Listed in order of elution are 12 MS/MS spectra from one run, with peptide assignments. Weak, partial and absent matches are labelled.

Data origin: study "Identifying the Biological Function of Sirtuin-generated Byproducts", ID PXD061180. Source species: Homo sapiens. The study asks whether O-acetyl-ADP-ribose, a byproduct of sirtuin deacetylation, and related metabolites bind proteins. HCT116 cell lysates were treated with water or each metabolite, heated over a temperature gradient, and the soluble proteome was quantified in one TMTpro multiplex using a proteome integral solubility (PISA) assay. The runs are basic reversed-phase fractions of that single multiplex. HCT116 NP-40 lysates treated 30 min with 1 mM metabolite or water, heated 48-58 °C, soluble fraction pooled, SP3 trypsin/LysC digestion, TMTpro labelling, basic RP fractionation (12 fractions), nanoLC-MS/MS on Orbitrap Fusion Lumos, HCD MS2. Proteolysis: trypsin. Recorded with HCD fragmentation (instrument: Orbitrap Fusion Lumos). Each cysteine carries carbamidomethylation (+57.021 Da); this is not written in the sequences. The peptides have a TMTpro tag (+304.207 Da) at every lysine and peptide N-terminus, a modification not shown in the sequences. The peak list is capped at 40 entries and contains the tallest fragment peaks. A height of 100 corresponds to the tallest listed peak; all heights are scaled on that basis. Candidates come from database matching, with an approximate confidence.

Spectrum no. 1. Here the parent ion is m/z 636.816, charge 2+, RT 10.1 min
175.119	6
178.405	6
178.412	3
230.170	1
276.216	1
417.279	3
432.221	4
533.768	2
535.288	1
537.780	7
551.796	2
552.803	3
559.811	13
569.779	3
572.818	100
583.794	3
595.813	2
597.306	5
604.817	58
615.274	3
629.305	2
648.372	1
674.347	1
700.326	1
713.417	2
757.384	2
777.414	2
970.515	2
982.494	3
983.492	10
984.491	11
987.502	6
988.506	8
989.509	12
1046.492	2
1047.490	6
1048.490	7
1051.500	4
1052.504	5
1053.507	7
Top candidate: M[Oxidation]M[Oxidation]LEQER
Assignment confidence: probable
Competing matches: -
Modified residues: oxidation on M1 and oxidation on M2; Monoisotopic mass: 1271.6174 Da; Taxon: Homo sapiens; Stretches of unproven order: M1-M2, L3-E4, Q5-E6
Peak labels:
m/z 175.119: y(1)
m/z 432.221: y(3)
m/z 674.347: y(5)
m/z 757.384: y(6)-CH4SO
m/z 535.288: b(2)-CH4SO
m/z 648.372: b(3)-CH4SO
m/z 777.414: b(4)-CH4SO
m/z 604.817: prec-CH4SO^2

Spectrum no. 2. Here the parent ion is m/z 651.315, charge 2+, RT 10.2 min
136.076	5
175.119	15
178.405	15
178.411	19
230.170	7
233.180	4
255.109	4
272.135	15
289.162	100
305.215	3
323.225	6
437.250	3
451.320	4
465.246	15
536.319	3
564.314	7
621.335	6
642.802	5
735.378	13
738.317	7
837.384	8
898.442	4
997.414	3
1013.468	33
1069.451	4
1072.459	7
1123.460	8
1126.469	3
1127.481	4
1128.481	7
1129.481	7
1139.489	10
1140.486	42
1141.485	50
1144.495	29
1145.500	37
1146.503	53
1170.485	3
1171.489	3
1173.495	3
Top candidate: CVGNYDNR
Assignment confidence: confident
Competing matches: -
Modified residues: only the fixed ones; Monoisotopic mass: 1300.6155 Da; Taxon: Homo sapiens; Stretches of unproven order: none
Peak labels:
m/z 175.119: y(1)
m/z 289.162: y(2)
m/z 738.317: y(6)
m/z 837.384: y(7)
m/z 465.246: b(1)
m/z 564.314: b(2)
m/z 621.335: b(3)
m/z 735.378: b(4)
m/z 898.442: b(5)
m/z 1013.468: b(6)
m/z 272.135: y(2)-NH3
m/z 437.250: a(1)
m/z 536.319: a(2)
m/z 642.802: prec-NH3^2
m/z 136.076: imm. Y
m/z 305.215: whole tag

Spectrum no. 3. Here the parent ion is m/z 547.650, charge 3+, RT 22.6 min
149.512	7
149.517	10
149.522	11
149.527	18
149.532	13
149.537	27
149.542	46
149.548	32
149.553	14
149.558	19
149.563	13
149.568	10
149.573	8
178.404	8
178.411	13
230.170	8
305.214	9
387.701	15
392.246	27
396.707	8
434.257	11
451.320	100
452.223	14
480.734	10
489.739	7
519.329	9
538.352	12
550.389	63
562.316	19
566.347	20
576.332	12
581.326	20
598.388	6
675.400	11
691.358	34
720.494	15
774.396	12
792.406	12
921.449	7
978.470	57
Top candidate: SPSDTEGLVK
Assignment confidence: confident
Competing matches: -
Modified residues: only the fixed ones; Monoisotopic mass: 1639.9278 Da; Taxon: Homo sapiens; Stretches of unproven order: P2-S3
Peak labels:
m/z 451.320: y(1)
m/z 550.389: y(2)
m/z 720.494: y(4)
m/z 392.246: b(1)
m/z 576.332: b(3)
m/z 691.358: b(4)
m/z 792.406: b(5)
m/z 921.449: b(6)
m/z 978.470: b(7)
m/z 774.396: b(5)-H2O
m/z 305.214: whole tag

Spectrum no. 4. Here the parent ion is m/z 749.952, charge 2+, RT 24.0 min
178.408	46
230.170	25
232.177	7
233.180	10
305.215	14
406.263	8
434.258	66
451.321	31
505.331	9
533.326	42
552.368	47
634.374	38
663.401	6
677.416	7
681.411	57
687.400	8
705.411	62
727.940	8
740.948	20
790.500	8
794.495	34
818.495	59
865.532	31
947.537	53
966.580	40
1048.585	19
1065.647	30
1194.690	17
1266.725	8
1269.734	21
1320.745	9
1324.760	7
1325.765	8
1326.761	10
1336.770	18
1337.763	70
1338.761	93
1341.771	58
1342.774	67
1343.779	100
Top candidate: EVTAIETK
Assignment confidence: confident
Competing matches: -
Modified residues: only the fixed ones; Monoisotopic mass: 1497.8900 Da; Taxon: Homo sapiens; Stretches of unproven order: none
Peak labels:
m/z 451.321: y(1)
m/z 552.368: y(2)
m/z 681.411: y(3)
m/z 794.495: y(4)
m/z 865.532: y(5)
m/z 966.580: y(6)
m/z 1065.647: y(7)
m/z 434.258: b(1)
m/z 533.326: b(2)
m/z 634.374: b(3)
m/z 705.411: b(4)
m/z 818.495: b(5)
m/z 947.537: b(6)
m/z 1048.585: b(7)
m/z 663.401: y(3)-H2O
m/z 687.400: b(4)-H2O
m/z 406.263: a(1)
m/z 505.331: a(2)
m/z 677.416: a(4)
m/z 790.500: a(5)
m/z 740.948: prec-H2O^2
m/z 305.215: whole tag

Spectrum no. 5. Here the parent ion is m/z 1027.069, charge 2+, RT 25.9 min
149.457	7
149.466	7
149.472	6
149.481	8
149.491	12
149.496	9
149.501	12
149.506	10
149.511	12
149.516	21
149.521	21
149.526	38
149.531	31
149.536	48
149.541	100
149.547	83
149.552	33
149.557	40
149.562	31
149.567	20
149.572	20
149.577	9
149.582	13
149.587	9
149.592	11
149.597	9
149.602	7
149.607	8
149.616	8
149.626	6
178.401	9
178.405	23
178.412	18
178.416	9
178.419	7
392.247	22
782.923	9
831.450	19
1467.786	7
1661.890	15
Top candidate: SPPPELTDTATSTK
Assignment confidence: possible
Competing matches: -
Peak labels:
m/z 1467.786: y(11)
m/z 782.923: y(12)^2
m/z 1661.890: y(13)
m/z 831.450: y(13)^2
m/z 392.247: b(1)

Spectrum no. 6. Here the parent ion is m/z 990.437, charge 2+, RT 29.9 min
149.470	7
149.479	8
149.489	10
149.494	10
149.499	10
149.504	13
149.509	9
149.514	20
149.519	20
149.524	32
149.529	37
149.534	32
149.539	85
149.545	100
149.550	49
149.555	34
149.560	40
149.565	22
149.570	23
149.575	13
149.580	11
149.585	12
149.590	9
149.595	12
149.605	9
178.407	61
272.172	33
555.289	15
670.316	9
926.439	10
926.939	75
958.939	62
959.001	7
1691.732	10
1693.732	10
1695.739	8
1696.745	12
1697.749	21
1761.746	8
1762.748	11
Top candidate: CCM[Oxidation]LFVDDM[Oxidation]AEPR
Assignment confidence: possible
Competing matches: -
Peak labels:
m/z 272.172: y(2)
m/z 555.289: y(5)-CH4SO
m/z 670.316: y(6)-CH4SO

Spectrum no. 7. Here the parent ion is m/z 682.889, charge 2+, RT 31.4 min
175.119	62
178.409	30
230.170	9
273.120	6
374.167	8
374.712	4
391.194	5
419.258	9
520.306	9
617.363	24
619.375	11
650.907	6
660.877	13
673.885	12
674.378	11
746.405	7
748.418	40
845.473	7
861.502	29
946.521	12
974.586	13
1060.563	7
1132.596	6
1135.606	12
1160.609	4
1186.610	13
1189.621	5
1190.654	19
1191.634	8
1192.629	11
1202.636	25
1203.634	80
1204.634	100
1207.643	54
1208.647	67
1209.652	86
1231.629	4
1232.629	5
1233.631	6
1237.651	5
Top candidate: NTVELLTDR
Assignment confidence: confident
Competing matches: -
Modified residues: only the fixed ones; Monoisotopic mass: 1363.7632 Da; Taxon: Homo sapiens; Stretches of unproven order: T7-D8
Peak labels:
m/z 175.119: y(1)
m/z 391.194: y(3)
m/z 617.363: y(5)
m/z 746.405: y(6)
m/z 845.473: y(7)
m/z 946.521: y(8)
m/z 419.258: b(1)
m/z 520.306: b(2)
m/z 619.375: b(3)
m/z 748.418: b(4)
m/z 861.502: b(5)
m/z 974.586: b(6)
m/z 1190.654: b(8)
m/z 273.120: y(2)-NH3
m/z 374.167: y(3)-NH3
m/z 673.885: prec-H2O^2
m/z 674.378: prec-NH3^2

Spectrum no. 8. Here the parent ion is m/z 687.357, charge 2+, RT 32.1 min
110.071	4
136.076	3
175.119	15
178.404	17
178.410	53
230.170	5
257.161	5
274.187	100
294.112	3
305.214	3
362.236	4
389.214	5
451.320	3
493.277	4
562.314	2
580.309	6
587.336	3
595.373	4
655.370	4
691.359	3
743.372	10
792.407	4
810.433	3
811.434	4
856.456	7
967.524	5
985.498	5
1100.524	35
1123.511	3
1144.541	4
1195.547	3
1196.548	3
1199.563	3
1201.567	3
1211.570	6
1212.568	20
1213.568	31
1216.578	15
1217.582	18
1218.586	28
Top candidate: GMSYLEDVR
Assignment confidence: confident
Competing matches: -
Modified residues: only the fixed ones; Monoisotopic mass: 1372.6981 Da; Taxon: Homo sapiens; Stretches of unproven order: none
Peak labels:
m/z 175.119: y(1)
m/z 274.187: y(2)
m/z 389.214: y(3)
m/z 362.236: b(1)
m/z 493.277: b(2)
m/z 580.309: b(3)
m/z 743.372: b(4)
m/z 856.456: b(5)
m/z 985.498: b(6)
m/z 1100.524: b(7)
m/z 257.161: y(2)-NH3
m/z 136.076: imm. Y
m/z 305.214: whole tag

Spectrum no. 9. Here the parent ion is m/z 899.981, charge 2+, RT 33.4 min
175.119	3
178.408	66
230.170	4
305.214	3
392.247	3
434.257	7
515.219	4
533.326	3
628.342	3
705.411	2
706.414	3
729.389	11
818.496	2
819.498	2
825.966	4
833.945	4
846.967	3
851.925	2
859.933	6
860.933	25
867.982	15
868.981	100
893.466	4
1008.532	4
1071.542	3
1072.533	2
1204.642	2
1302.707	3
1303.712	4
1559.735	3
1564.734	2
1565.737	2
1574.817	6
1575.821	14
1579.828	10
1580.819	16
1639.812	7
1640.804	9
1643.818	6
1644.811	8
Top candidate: EVTALTSQTEM[Oxidation]LR
Assignment confidence: probable
Competing matches: -
Modified residues: oxidation on M11; Monoisotopic mass: 1797.9467 Da; Taxon: Homo sapiens; Stretches of unproven order: T3-A4, T6-L12
Peak labels:
m/z 175.119: y(1)
m/z 434.257: b(1)
m/z 533.326: b(2)
m/z 705.411: b(4)
m/z 818.496: b(5)
m/z 729.389: y(6)-CH4SO
m/z 867.982: prec-CH4SO^2
m/z 305.214: whole tag
m/z 819.498: b(5) M+1

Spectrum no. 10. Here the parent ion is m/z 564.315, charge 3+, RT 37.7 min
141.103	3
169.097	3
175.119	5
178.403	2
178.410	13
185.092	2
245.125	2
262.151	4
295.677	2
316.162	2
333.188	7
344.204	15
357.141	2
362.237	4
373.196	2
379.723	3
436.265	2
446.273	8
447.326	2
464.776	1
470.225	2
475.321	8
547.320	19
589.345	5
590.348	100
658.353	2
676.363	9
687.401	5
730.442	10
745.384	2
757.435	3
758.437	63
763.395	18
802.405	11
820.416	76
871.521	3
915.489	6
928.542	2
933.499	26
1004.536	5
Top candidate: GLDPALGSETLASR
Assignment confidence: confident
Competing matches: -
Modified residues: only the fixed ones; Monoisotopic mass: 1689.9222 Da; Taxon: Homo sapiens; Stretches of unproven order: none
Peak labels:
m/z 175.119: y(1)
m/z 262.151: y(2)
m/z 333.188: y(3)
m/z 446.273: y(4)
m/z 547.320: y(5)
m/z 676.363: y(6)
m/z 763.395: y(7)
m/z 820.416: y(8)
m/z 933.499: y(9)
m/z 1004.536: y(10)
m/z 362.237: b(1)
m/z 475.321: b(2)
m/z 590.348: b(3)
m/z 687.401: b(4)
m/z 758.437: b(5)
m/z 871.521: b(6)
m/z 928.542: b(7)
m/z 245.125: y(2)-NH3
m/z 316.162: y(3)-NH3
m/z 658.353: y(6)-H2O
m/z 745.384: y(7)-H2O
m/z 373.196: y(7)-H2O^2
m/z 802.405: y(8)-H2O
m/z 915.489: y(9)-H2O
m/z 447.326: a(2)
m/z 730.442: a(5)
m/z 141.103: int PA-CO
m/z 169.097: int PA

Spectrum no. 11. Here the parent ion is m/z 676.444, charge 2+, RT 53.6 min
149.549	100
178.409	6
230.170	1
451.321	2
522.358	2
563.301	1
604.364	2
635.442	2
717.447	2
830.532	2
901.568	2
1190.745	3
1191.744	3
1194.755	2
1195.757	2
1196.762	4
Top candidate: GLEILAK
Assignment confidence: likely
Competing matches: EAVLLAK, unlikely
The fragments do not clearly separate these candidates.
Peak labels for the leading candidate:
m/z 451.321: y(1)
m/z 522.358: y(2)
m/z 635.442: y(3)
m/z 604.364: b(3)
m/z 717.447: b(4)
m/z 830.532: b(5)
m/z 901.568: b(6)

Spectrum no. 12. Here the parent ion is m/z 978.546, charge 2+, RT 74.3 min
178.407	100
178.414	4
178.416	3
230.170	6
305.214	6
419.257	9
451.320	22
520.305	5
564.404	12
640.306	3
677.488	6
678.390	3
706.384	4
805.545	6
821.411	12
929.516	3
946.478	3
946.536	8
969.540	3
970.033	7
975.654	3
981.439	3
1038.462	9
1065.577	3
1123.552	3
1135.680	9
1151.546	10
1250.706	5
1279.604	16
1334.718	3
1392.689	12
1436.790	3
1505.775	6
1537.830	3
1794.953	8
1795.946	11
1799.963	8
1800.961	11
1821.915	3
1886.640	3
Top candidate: NTWDCGLQILK
Assignment confidence: confident
Competing matches: -
Modified residues: only the fixed ones; Monoisotopic mass: 1955.0796 Da; Taxon: Homo sapiens; Stretches of unproven order: none
Peak labels:
m/z 451.320: y(1)
m/z 564.404: y(2)
m/z 677.488: y(3)
m/z 805.545: y(4)
m/z 975.654: y(6)
m/z 1135.680: y(7)
m/z 1250.706: y(8)
m/z 1436.790: y(9)
m/z 1537.830: y(10)
m/z 419.257: b(1)
m/z 520.305: b(2)
m/z 706.384: b(3)
m/z 821.411: b(4)
m/z 981.439: b(5)
m/z 1038.462: b(6)
m/z 1151.546: b(7)
m/z 1279.604: b(8)
m/z 1392.689: b(9)
m/z 1505.775: b(10)
m/z 678.390: a(3)
m/z 1123.552: a(7)
m/z 969.540: prec-H2O^2
m/z 970.033: prec-NH3^2
m/z 305.214: whole tag